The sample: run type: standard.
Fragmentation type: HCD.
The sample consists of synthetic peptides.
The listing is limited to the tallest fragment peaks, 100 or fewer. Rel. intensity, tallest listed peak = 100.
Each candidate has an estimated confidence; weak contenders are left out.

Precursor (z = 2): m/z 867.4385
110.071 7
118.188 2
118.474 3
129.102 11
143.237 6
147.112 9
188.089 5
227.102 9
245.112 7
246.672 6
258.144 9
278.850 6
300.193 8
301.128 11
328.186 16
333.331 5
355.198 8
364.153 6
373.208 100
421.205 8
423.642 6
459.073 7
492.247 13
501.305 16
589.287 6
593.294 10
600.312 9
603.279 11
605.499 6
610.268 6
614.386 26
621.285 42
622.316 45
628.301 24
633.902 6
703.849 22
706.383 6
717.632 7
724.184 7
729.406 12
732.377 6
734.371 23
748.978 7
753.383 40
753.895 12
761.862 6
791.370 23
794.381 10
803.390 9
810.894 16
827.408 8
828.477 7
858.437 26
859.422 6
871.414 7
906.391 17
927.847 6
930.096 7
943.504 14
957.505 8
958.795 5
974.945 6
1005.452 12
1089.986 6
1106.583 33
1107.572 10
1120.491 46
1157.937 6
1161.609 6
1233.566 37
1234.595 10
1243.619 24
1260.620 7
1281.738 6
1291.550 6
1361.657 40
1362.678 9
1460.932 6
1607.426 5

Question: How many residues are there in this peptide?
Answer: 14 residues long.

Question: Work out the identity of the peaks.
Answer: 147.112 (y1), 373.208 (y3), 501.305 (y4), 614.386 (y5), 729.406 (y6), 828.477 (y7), 943.504 (y8), 1106.583 (y9), 1243.619 (y10), 622.316 (y10++), 703.849 (y11++), 753.383 (y12++), 810.894 (y13++), 328.186 (b3), 628.301 (b5), 791.370 (b6), 906.391 (b7), 1005.452 (b8), 1120.491 (b9), 1233.566 (b10), 1361.657 (b11), 794.381 (b13++), 129.102 (y1-H2O), 258.144 (y2-H2O), 355.198 (y3-H2O), 300.193 (a3), 600.312 (a5), 858.437 (prec-H2O++), 227.102 (internal-PE), 301.128 (internal-YH), 110.071 (immonium H)

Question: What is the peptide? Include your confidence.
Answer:
- IDVYHYDVDIKPEK (confidence 0.99)

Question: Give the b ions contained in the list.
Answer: b3, b5, b6, b7, b8, b9, b10, b11 and b13.

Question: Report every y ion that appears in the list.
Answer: y1, y3, y4, y5, y6, y7, y8, y9, y10, y11, y12 and y13.